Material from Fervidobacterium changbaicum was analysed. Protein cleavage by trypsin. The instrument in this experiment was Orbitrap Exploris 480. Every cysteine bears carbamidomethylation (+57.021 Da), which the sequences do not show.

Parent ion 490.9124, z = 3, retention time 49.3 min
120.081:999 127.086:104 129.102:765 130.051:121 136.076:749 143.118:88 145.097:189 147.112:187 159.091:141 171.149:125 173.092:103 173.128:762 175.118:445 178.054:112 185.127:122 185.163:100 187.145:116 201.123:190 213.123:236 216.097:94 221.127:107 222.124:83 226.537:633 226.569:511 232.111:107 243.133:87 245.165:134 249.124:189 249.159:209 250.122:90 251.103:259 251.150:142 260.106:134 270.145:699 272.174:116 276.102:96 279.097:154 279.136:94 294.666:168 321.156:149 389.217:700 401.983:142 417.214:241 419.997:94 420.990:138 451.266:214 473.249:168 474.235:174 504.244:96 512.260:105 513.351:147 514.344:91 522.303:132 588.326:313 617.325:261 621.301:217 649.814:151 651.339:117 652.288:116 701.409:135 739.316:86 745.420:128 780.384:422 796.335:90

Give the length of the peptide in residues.
12 residues long.

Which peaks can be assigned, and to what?
imm(F)	120.081
imm(Y)	136.076
a2+	145.097
b2+	173.092
y1+	175.118
y3+	389.217
y4+	504.244
y5+	617.325
y10++	649.814
y6+	745.420

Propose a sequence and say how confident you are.
ATFENYKLDVDR
Confidence: 99%

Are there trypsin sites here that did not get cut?
1, located after K7.

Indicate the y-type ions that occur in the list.
y1, y3, y4, y5, y6 and y10.

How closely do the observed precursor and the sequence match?
m/z calculated: 490.9123. Resulting error: +0.2 ppm.